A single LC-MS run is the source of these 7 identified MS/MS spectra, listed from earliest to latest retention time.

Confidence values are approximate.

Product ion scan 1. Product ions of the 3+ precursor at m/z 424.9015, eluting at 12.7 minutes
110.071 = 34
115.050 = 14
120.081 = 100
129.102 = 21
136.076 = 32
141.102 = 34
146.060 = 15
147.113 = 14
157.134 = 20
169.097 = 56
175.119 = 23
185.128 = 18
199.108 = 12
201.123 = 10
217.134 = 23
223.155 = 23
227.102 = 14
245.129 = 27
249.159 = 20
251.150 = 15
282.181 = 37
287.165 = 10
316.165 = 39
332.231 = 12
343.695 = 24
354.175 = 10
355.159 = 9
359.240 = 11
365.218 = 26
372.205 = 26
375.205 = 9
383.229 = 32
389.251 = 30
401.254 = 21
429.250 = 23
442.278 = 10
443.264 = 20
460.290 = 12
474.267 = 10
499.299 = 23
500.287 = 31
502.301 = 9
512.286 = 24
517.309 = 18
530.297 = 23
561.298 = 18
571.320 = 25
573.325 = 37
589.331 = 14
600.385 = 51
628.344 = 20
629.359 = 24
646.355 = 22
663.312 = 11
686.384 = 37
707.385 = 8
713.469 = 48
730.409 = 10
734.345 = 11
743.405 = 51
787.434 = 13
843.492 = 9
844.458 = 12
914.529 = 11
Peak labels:
* 147.113 = y1
* 389.251 = y2
* 517.309 = y3
* 646.355 = y4
* 743.405 = y5
* 372.205 = y5++
* 844.458 = y6
* 245.129 = b2
* 316.165 = b3
* 429.250 = b4
* 530.297 = b5
* 129.102 = y1-H2O
* 499.299 = y3-H2O
* 500.287 = y3-NH3
* 628.344 = y4-H2O
* 512.286 = b5-H2O
* 217.134 = a2
* 401.254 = a4
* 502.301 = a5
* 282.181 = PAL internal
* 355.159 = PEQ internal
* 383.229 = PALT internal
* 120.081 = imm(F)
Putative peptide: FPALTPEQK[GG]K
Probability correct: 99%
Alternative assignments: none found

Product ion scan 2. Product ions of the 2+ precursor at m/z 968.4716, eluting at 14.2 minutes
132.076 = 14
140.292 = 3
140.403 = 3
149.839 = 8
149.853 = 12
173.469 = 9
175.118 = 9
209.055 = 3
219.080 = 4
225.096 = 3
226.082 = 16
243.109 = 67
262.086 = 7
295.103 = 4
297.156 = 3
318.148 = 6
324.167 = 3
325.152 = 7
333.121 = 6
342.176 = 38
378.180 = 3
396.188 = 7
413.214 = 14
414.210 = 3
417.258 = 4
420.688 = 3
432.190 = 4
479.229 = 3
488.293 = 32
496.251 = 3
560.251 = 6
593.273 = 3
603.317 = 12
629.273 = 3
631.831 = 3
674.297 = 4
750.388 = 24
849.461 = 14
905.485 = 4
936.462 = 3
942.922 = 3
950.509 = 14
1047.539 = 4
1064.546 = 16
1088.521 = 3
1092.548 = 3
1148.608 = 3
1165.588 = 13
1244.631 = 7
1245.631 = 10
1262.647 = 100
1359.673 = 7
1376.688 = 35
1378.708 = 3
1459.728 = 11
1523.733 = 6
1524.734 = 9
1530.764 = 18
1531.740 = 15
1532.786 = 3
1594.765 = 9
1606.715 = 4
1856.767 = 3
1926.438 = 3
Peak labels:
* 175.118 = y1
* 417.258 = y2
* 488.293 = y3
* 603.317 = y4
* 750.388 = y5
* 849.461 = y6
* 950.509 = y7
* 1064.546 = y8
* 1165.588 = y9
* 1262.647 = y10
* 631.831 = y10++
* 1376.688 = y11
* 1523.733 = y12
* 1594.765 = y13
* 243.109 = b2
* 342.176 = b3
* 413.214 = b4
* 560.251 = b5
* 674.297 = b6
* 1244.631 = y10-H2O
* 1245.631 = y10-NH3
* 1359.673 = y11-NH3
* 1459.728 = y12-CH4SO
* 1530.764 = y13-CH4SO
* 225.096 = b2-H2O
* 226.082 = b2-NH3
* 324.167 = b3-H2O
* 325.152 = b3-NH3
* 396.188 = b4-NH3
* 496.251 = b5-CH4SO
* 219.080 = AM[Oxidation] internal
* 262.086 = M[Oxidation]N internal
* 318.148 = VAM[Oxidation] internal
* 333.121 = AM[Oxidation]N internal
* 432.190 = VAM[Oxidation]N internal
* 1524.734 = y12 iso1
Putative peptide: NQVAM[Oxidation]NPTNTVFDAK[GG]R
Probability correct: 99%
Alternative assignments: none found

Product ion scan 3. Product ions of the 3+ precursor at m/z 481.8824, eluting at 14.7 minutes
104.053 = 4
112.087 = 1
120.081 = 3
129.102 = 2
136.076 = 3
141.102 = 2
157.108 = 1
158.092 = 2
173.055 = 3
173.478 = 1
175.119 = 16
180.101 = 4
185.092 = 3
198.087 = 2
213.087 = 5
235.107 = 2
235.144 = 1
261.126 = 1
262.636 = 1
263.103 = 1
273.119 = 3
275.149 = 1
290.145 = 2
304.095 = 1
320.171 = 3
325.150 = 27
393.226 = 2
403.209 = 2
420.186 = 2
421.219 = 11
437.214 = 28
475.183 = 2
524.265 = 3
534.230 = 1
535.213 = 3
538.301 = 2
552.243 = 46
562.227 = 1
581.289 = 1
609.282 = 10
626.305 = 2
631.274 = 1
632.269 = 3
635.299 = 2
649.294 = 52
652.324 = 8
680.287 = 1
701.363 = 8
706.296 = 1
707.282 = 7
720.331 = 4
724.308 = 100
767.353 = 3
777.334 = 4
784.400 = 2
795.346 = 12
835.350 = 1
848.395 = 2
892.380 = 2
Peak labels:
* 175.119 = y1
* 290.145 = y2
* 437.214 = y3
* 552.243 = y4
* 649.294 = y5
* 325.150 = y5++
* 720.331 = y6
* 835.350 = y7
* 892.380 = y8
* 320.171 = b2
* 421.219 = b3
* 609.282 = b5
* 724.308 = b6
* 795.346 = b7
* 157.108 = y1-H2O
* 158.092 = y1-NH3
* 273.119 = y2-NH3
* 420.186 = y3-NH3
* 534.230 = y4-H2O
* 535.213 = y4-NH3
* 632.269 = y5-NH3
* 403.209 = b3-H2O
* 706.296 = b6-H2O
* 707.282 = b6-NH3
* 777.334 = b7-H2O
* 393.226 = a3
* 581.289 = a5
* 767.353 = a7
* 173.055 = GD internal
* 185.092 = PD-CO internal
* 213.087 = PD internal
* 235.107 = DF-CO internal
* 263.103 = DF internal
* 304.095 = MGD internal
* 475.183 = PDFD internal
* 104.053 = imm(M)
* 112.087 = imm(R-NH3)
* 120.081 = imm(F)
* 136.076 = imm(Y)
Putative peptide: RYTMGDAPDFDR
Probability correct: 99%
Alternative assignments: none found

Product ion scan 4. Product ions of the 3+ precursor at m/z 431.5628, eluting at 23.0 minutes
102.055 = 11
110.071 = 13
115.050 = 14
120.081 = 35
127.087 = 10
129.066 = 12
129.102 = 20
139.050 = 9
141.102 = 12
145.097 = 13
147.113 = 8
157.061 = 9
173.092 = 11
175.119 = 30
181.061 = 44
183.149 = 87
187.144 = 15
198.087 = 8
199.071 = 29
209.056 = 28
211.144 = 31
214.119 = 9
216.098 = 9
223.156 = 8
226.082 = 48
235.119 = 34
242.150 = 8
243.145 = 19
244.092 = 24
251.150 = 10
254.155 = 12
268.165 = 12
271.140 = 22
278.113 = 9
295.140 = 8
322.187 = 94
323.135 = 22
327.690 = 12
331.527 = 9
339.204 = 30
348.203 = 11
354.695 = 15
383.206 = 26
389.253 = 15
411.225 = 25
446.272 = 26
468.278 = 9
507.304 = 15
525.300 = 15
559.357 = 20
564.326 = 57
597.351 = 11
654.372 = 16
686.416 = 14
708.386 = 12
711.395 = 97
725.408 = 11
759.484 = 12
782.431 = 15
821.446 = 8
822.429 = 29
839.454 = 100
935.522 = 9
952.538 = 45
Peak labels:
* 175.119 = y1
* 322.187 = y2
* 564.326 = y3
* 711.395 = y4
* 839.454 = y5
* 952.538 = y6
* 525.300 = y7++
* 244.092 = b2
* 822.429 = y5-NH3
* 226.082 = b2-H2O
* 323.135 = b3-H2O
* 102.055 = a1
* 216.098 = a2
* 183.149 = PL-CO internal
* 211.144 = PL internal
* 242.150 = LQ internal
* 339.204 = PLQ internal
* 120.081 = imm(F)
Putative peptide: ENPLQFK[GG]FR
Probability correct: 99%
Alternative assignments: none found

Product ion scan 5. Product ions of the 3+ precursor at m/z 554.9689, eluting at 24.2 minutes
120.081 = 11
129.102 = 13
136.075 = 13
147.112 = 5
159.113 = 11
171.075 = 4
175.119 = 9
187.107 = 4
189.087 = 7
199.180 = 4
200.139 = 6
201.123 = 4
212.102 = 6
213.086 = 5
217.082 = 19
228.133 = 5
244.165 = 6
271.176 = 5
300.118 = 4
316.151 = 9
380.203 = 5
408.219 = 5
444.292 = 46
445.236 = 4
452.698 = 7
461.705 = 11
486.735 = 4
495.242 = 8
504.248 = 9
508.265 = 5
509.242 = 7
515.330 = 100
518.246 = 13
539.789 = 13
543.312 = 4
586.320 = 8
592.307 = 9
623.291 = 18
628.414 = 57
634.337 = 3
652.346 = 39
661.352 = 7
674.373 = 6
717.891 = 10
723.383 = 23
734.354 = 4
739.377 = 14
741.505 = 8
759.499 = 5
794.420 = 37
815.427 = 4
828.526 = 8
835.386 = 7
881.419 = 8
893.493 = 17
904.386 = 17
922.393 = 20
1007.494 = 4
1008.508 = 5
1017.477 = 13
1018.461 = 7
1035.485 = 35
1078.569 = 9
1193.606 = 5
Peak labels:
* 175.119 = y1
* 444.292 = y4
* 515.330 = y5
* 628.414 = y6
* 741.505 = y7
* 828.526 = y8
* 380.203 = b2
* 508.265 = b3
* 623.291 = b4
* 922.393 = b7
* 461.705 = b7++
* 1035.485 = b8
* 518.246 = b8++
* 271.176 = y2-NH3
* 904.386 = b7-H2O
* 452.698 = b7-H2O++
* 1017.477 = b8-H2O
* 1018.461 = b8-NH3
* 509.242 = b8-H2O++
* 1007.494 = a8
* 201.123 = SL internal
* 213.086 = DP internal
* 228.133 = AGV internal
* 300.118 = PDS internal
* 316.151 = DSL internal
Putative peptide: K[GG]HQDPDSLIAGVIR
Probability correct: 99%
Alternative assignments: none found

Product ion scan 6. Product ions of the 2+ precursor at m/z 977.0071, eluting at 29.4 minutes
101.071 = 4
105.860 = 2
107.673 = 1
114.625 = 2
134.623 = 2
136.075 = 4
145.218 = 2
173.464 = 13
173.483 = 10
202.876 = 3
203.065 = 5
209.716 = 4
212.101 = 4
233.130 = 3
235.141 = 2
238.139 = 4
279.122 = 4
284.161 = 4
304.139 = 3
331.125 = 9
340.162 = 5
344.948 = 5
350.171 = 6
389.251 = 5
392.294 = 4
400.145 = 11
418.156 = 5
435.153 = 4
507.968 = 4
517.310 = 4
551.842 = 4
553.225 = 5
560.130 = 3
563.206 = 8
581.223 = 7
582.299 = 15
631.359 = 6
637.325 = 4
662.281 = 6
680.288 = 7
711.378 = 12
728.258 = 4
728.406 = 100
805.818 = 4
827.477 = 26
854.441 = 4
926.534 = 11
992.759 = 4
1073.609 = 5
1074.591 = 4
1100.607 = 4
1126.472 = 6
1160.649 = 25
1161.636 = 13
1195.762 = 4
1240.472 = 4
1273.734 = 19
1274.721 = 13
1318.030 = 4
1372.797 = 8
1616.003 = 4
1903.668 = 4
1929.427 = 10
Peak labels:
* 389.251 = y2
* 517.310 = y3
* 631.359 = y4
* 728.406 = y5
* 827.477 = y6
* 926.534 = y7
* 1073.609 = y8
* 1160.649 = y9
* 1273.734 = y10
* 1372.797 = y11
* 203.065 = b2
* 331.125 = b3
* 418.156 = b4
* 581.223 = b5
* 680.288 = b6
* 711.378 = y5-NH3
* 400.145 = b4-H2O
* 563.206 = b5-H2O
* 662.281 = b6-H2O
* 553.225 = a5
* 212.101 = PN internal
* 340.162 = PNQ internal
* 350.171 = SYV internal
* 582.299 = PNQK[GG] internal
* 101.071 = imm(Q)
* 136.075 = imm(Y)
Putative peptide: SDQSYVISFVVPNQK[GG]K
Probability correct: 95%
Alternative assignments: none found

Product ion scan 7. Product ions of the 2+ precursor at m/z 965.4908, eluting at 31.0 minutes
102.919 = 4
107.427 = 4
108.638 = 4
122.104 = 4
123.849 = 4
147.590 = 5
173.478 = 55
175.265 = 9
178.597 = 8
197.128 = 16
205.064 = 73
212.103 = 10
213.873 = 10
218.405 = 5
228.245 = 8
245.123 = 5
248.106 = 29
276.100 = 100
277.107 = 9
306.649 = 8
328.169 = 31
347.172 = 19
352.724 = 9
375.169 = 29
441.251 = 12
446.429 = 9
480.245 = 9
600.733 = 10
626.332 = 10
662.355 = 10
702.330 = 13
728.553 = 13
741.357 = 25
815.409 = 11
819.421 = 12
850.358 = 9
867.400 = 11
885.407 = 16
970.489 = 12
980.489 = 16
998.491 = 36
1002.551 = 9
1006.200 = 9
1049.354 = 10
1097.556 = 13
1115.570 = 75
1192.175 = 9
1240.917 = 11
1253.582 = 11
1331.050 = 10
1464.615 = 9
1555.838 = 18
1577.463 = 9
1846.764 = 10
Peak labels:
* 819.421 = y7
* 1115.570 = y10
* 205.064 = b2
* 276.100 = b3
* 375.169 = b4
* 702.330 = b7
* 815.409 = b8
* 1097.556 = y10-H2O
* 212.103 = b3-CH4SO
* 248.106 = a3
* 347.172 = a4
* 197.128 = VP internal
* 328.169 = PVM internal
* 441.251 = PVMI internal
* 741.357 = PAQSK[GG]D internal
Putative peptide: M[Oxidation]GAVPVMIPAQSK[GG]DGSIV
Probability correct: 90%
Alternative assignments: none found

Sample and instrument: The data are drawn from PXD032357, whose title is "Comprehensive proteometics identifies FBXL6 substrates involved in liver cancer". The sample analysed here came from Mus musculus. Recorded for this sample: material: liver tissue; health: hepatocellular carcinoma. Proteolysis: trypsin. Tandem mass spectra were obtained on Orbitrap Fusion by means of HCD fragmentation.